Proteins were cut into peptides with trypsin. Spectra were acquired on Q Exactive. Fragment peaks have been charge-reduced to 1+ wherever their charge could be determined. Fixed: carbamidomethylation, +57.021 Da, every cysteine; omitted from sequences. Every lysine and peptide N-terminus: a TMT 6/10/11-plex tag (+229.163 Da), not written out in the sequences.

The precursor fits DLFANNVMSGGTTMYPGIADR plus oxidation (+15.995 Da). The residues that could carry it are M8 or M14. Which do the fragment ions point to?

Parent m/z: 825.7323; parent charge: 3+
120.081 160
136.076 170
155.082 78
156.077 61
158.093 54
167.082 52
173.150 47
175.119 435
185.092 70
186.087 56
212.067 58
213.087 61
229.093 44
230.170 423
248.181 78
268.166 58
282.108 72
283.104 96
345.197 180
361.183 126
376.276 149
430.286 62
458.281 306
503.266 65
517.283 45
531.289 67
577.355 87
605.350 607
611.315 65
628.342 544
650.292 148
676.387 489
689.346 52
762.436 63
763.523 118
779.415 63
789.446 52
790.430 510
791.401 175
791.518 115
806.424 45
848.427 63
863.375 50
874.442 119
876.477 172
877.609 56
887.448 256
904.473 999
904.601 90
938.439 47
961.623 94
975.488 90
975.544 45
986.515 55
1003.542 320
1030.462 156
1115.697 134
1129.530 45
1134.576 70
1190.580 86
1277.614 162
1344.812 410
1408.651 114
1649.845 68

ion(s): y8 at 938.439 and b8 at 1134.576 | fits: M14 | does not fit: M8. The residue carrying it is M14: DLFANNVMSGGTTM[Oxidation]YPGIADR.

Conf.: 90%
Other contenders: DLFANNVM[Oxidation]SGGTTMYPGIADR (confidence 5%)
Peaks accounted for for the first candidate:
175.12 y1
361.18 y3
531.29 y5
628.34 y6
791.40 y7
938.44 y8
345.20 b1
458.28 b2
605.35 b3
676.39 b4
790.43 b5
904.47 b6
1003.54 b7
1134.58 b8
158.09 y1-NH3
611.32 y6-NH3
874.44 y8-CH4SO
975.49 y9-CH4SO
1190.58 y12-CH4SO
1277.61 y13-CH4SO
1408.65 y14-CH4SO
887.45 b6-NH3
986.52 b7-NH3
430.29 a2
577.36 a3
762.44 a5
876.48 a6
975.54 a7
155.08 int PG
186.09 int AN
229.09 int NN
268.17 int PGI
120.08 F immonium
136.08 Y immonium
230.17 whole tag